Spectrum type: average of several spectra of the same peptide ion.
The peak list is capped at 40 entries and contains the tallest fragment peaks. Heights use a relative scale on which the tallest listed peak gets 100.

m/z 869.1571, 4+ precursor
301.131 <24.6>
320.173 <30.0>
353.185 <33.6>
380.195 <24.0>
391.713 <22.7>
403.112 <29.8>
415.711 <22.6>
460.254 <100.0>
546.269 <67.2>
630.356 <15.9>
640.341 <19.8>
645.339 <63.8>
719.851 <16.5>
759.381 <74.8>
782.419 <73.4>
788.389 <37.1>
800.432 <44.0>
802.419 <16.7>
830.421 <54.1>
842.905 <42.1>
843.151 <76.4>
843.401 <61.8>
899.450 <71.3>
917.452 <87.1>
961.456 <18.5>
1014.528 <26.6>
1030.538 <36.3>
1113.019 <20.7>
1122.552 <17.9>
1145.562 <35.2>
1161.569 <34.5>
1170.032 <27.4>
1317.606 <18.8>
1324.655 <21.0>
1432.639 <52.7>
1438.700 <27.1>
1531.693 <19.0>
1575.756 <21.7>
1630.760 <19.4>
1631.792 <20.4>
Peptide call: RYPEVNASIDGDDVVYHNYFDVSMAVSTPRG [90%]
Formula: C152H225N41O51S; Monoisotopic mass: 3472.5994 Da; Bond coverage: 11 of 30; Source protein: Dihydrolipoyllysine-residue succinyltransferase component of 2-oxoglutarate dehydrogenase complex (sucB, P0AFG6); Residues: 248-278; Stretches of unproven order: R1-Y2, P3-E4, G11-D12, V15-G31
Peak labels: 301.131 YH internal, 320.173 b2, 380.195 b6^2, 403.112 DGDD internal, 415.711 b7^2, 546.269 b4, 645.339 b5, 759.381 b6, 802.419 a7, 830.421 b7, 899.450 b8-H2O, 917.452 b8, 1030.538 b9, 1145.562 b10, 1317.606 b12, 1432.639 b13, 1531.693 b14

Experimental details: Organism: Escherichia coli. Tandem mass spectra were obtained by HCD.